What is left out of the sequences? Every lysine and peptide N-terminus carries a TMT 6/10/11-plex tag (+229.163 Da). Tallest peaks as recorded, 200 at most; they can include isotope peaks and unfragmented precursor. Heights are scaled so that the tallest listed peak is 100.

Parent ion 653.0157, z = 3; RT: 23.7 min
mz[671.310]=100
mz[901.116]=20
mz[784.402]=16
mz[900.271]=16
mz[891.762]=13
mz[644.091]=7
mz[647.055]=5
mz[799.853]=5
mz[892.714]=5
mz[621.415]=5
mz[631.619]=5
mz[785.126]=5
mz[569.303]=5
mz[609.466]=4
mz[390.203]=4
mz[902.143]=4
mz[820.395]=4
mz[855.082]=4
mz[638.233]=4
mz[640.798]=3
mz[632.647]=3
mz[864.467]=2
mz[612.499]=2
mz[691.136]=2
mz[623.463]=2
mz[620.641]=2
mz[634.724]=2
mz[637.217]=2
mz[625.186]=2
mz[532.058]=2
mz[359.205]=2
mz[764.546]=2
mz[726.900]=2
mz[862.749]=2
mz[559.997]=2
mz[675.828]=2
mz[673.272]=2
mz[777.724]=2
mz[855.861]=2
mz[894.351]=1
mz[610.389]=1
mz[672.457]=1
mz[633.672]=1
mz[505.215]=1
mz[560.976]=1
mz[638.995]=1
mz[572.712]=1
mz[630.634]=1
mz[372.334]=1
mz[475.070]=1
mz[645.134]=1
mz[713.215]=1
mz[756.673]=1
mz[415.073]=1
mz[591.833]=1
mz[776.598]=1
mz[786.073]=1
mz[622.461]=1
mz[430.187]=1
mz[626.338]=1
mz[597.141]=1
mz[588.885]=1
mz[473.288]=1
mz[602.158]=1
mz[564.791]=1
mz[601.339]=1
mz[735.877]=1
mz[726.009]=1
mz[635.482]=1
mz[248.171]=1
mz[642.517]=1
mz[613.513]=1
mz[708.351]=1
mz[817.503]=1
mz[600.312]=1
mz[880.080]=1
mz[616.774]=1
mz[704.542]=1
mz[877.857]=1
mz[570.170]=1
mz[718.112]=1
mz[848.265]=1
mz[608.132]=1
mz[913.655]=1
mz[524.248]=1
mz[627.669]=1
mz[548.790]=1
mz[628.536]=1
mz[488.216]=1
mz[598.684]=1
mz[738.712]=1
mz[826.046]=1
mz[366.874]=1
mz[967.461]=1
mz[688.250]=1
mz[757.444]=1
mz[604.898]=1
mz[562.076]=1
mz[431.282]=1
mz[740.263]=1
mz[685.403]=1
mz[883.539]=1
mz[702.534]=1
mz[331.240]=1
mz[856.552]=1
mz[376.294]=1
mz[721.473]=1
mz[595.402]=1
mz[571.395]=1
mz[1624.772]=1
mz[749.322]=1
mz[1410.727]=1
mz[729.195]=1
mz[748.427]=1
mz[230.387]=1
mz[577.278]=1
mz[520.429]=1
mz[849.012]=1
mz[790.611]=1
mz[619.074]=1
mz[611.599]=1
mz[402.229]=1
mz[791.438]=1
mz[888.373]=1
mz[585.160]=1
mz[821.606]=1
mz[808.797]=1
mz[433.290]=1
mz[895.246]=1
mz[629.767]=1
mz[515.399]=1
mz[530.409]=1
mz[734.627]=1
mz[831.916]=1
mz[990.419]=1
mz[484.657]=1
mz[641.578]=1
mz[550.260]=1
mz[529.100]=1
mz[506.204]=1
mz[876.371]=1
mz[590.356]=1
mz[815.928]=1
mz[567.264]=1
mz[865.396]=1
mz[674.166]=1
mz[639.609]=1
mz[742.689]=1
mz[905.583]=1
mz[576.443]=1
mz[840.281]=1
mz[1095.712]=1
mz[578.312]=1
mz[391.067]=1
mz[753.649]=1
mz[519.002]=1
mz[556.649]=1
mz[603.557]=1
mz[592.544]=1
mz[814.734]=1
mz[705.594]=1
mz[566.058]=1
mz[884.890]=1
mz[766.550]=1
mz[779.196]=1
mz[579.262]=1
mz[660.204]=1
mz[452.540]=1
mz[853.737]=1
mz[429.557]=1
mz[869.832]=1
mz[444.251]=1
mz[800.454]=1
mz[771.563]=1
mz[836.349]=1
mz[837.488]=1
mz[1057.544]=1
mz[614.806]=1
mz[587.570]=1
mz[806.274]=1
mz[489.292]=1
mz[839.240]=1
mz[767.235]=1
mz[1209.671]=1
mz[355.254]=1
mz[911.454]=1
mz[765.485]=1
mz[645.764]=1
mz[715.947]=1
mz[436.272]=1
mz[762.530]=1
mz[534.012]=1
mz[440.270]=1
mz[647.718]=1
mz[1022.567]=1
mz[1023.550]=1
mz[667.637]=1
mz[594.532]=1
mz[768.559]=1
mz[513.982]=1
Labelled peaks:
- b1, 359.205
- y3, 390.203
- y4-NH3, 488.216
- y4, 505.215
- y7²⁺, 569.303
- b8²⁺, 726.900
- b9²⁺, 784.402
- b5, 820.395
- b6, 967.461
Match: EAFNEFQKDQSR (90%)
PTMs: only the fixed ones | Elemental formula: C80[13C]8H135N21[15N]2O27 | Calculated monoisotopic mass: 1956.0107 Da | Error: +7.4 ppm | Backbone bonds with an ion: 5 of 11 | Source protein: Phosphorylase b kinase regulatory subunit beta (PHKB, Q93100) | Species: Homo sapiens | Measured neutral mass: 1956.025 Da

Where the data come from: Source organism: Homo sapiens. enzyme=trypsin. Peptides were fragmented with CID and the spectra were recorded on Orbitrap Fusion Lumos.